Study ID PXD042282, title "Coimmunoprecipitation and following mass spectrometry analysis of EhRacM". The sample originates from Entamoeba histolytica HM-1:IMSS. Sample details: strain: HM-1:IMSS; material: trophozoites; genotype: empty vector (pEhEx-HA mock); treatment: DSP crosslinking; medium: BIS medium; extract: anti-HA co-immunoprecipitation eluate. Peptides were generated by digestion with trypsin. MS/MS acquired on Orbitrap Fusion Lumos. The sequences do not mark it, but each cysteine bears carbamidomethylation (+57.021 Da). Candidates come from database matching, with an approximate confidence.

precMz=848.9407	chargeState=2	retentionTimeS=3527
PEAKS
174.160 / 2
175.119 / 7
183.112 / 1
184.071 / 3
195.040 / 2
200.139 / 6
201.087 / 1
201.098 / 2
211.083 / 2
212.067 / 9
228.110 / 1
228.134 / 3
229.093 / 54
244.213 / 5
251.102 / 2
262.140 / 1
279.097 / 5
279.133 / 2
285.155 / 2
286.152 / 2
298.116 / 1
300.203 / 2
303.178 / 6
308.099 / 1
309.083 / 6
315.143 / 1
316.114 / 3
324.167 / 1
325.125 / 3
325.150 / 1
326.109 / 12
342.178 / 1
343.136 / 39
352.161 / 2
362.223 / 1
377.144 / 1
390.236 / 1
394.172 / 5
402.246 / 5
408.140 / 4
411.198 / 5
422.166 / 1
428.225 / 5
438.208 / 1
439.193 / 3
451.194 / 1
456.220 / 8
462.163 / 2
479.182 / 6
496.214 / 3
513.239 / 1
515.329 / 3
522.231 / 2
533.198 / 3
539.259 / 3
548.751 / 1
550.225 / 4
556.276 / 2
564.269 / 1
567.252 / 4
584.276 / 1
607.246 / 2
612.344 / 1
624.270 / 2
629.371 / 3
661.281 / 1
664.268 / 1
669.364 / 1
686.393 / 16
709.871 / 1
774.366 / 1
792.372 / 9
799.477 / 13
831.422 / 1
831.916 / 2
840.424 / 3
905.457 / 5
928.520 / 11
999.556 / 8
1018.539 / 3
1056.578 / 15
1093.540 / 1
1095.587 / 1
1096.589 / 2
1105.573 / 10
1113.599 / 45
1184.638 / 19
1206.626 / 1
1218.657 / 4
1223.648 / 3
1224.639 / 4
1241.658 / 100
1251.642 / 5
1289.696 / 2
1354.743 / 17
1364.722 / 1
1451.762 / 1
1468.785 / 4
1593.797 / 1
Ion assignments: 175.12 -> y1 +R, 303.18 -> y2 +Q, 402.25 -> y3 +V, 515.33 -> y4 +L, 629.37 -> y5 +N, 686.39 -> y6 +G, 799.48 -> y7 +L, 928.52 -> y8 +E, 999.56 -> y9 +A, 1056.58 -> y10 +G, 1113.60 -> y11 +G, 1184.64 -> y12 +A, 1241.66 -> y13 +G, 1354.74 -> y14 +I, 1468.79 -> y15 +N, 229.09 -> b2 +NN, 343.14 -> b3 +N, 456.22 -> b4 +I, 513.24 -> b5 +G, 584.28 -> b6 +A, 286.15 -> y2-NH3, 612.34 -> y5-NH3, 669.36 -> y6-NH3, 1095.59 -> y11-H2O, 1223.65 -> y13-H2O, 1224.64 -> y13-NH3, 1451.76 -> y15-NH3, 211.08 -> b2-H2O, 212.07 -> b2-NH3, 325.13 -> b3-H2O, 326.11 -> b3-NH3, 438.21 -> b4-H2O, 439.19 -> b4-NH3, 496.21 -> b5-NH3, 567.25 -> b6-NH3, 624.27 -> b7-NH3, 201.10 -> a2, 315.14 -> a3, 428.23 -> a4, 840.42 -> precursor-NH3²⁺, 200.14 -> int. NI-CO, 201.09 -> int. AE, 228.13 -> int. NI, 285.16 -> int. NIG, 342.18 -> int. NNI
Putative peptide: NNNIGAGGAELGNLVQR [0.99]
Mods: none
Calculated monoisotopic mass: 1695.8652 Da
Mass error: +0.9 ppm
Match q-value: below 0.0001
Source protein: Leucine-rich repeat containing protein (EHI_177990, C4M553)
Organism: Entamoeba histolytica
Measured neutral mass: 1695.867 Da